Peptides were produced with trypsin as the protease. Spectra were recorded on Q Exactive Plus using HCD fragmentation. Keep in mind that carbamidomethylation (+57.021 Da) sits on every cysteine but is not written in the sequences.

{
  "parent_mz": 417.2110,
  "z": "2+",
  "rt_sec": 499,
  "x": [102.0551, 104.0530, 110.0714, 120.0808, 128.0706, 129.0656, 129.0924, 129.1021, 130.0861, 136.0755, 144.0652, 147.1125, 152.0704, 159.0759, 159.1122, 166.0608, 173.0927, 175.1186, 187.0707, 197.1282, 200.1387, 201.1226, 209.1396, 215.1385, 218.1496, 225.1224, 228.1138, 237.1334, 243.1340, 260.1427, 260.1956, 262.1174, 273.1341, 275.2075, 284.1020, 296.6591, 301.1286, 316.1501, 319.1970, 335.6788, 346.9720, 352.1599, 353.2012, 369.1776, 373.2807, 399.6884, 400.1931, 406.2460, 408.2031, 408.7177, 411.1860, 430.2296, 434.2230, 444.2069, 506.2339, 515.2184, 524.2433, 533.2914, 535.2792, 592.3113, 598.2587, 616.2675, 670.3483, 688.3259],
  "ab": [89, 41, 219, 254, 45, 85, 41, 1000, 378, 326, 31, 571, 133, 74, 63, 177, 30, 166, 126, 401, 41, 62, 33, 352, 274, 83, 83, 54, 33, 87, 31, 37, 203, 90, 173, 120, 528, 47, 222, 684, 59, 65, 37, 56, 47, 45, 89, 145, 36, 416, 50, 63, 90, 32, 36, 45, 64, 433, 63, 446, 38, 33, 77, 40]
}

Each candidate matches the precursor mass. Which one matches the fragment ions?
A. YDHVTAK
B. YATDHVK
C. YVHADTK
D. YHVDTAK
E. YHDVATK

YHVDTAK, option D. Matched b and y ions: 7 for A, 3 for B, 5 for C, 11 for D and 7 for E.

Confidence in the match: almost certain
Fragment annotation: 110.0714 = imm. H | 129.1021 = y1-H2O | 130.0861 = y1-NH3 | 136.0755 = imm. Y | 147.1125 = y1 | 173.0927 = TA internal | 200.1387 = y2-H2O | 201.1226 = y2-NH3 | 209.1396 = HV-CO internal | 218.1496 = y2 | 237.1334 = HV internal | 273.1341 = a2 | 301.1286 = b2 | 316.1501 = VDT internal | 319.1970 = y3 | 335.6788 = y6^2 | 352.1599 = HVD internal | 400.1931 = b3 | 408.2031 = p-H2O^2 | 434.2230 = y4 | 515.2184 = b4 | 533.2914 = y5 | 598.2587 = b5-H2O | 616.2675 = b5 | 670.3483 = y6